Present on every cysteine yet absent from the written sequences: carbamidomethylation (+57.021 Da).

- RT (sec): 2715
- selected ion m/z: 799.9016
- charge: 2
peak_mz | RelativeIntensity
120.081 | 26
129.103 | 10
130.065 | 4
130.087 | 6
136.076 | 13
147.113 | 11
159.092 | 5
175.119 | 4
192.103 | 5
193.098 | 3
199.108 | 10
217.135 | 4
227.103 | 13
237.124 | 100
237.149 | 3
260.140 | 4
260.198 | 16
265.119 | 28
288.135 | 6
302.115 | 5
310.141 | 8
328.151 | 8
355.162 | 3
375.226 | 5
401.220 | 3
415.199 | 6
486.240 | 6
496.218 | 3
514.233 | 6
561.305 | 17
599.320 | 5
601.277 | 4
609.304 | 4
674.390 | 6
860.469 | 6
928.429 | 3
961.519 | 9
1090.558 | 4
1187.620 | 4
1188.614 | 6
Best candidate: TYFPETWIWDLK
Match probability: 99%
PTMs: none; Theoretical neutral mass: 1597.7817 Da; Precursor error: +4.4 ppm; Bond coverage: 10 of 11; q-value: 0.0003; Species: Cavia porcellus; Neutral mass: 1597.789 Da; Order not shown by the fragments: T1-Y2
Identified fragments: 237.124 [a2], 265.119 [b2], 120.081 [immonium F], 561.305 [y4], 260.198 [y2], 227.103 [PE internal], 136.076 [immonium Y], 147.113 [y1], 199.108 [PE-CO internal], 129.103 [y1-H2O], 961.519 [y7], 328.151 [PET internal], 310.141 [PET-H2O internal], 514.233 [PETW internal], 674.390 [y5], 288.135 [TW internal], 1188.614 [y9 isotope], 860.469 [y6], 130.087 [y1-NH3], 415.199 [IWD internal], 375.226 [y3], 159.092 [immonium W], 302.115 [WD internal], 260.140 [TW-CO internal], 1187.620 [y9], 1090.558 [y8], 601.277 [WIWD internal], 401.220 [TWI internal]

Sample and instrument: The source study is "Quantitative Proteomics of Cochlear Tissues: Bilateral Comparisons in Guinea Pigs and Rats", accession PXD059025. Species listed for the study: Rattus norvegicus and Cavia porcellus. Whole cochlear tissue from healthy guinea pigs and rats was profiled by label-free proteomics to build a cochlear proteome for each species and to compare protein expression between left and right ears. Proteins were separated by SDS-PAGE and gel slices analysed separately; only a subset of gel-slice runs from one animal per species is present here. Sample details: run type: fraction series; material: cochlea (whole tissue); health: healthy; extract: SDS-PAGE in-gel trypsin digest; fraction: gel slice 2. The digestion used trypsin. Data were collected with HCD fragmentation on Q Exactive.